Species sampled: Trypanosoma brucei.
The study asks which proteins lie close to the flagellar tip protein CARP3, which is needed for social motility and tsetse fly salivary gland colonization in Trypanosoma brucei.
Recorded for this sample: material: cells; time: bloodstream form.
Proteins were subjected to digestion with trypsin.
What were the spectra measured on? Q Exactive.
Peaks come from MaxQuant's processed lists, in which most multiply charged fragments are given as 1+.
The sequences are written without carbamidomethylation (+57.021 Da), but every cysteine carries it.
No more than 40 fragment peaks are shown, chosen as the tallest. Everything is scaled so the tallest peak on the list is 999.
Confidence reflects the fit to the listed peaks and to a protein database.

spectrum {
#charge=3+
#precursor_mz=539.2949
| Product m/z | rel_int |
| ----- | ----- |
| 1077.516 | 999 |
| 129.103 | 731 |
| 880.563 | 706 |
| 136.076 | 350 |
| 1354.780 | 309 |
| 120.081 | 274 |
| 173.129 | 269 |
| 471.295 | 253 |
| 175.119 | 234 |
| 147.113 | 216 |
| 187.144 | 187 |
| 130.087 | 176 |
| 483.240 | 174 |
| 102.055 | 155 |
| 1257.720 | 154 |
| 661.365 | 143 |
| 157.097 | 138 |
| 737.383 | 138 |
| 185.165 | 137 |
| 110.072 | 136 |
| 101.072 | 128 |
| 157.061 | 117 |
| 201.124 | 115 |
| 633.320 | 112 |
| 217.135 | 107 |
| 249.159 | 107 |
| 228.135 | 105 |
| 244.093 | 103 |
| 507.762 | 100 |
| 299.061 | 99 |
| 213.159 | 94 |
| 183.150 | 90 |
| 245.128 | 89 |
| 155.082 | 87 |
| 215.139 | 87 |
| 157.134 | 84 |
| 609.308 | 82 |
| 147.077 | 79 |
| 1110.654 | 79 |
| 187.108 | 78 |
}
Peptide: SSSPFTEPALKPGGIK
Match probability: 0.90
Modifications: none
Theoretical neutral mass: 1614.8617 Da
Bond coverage: 6 of 15
What each peak is: 129.103 y_1-H2O, 880.563 y_9, 1354.780 y_13, 120.081 imm F, 471.295 y_5, 147.113 y_1, 130.087 y_1-NH3, 102.055 imm E, 1257.720 y_12, 157.061 b_2-H2O, 228.135 int(GGI), 244.093 b_3-H2O, 147.077 a_2, 1110.654 y_11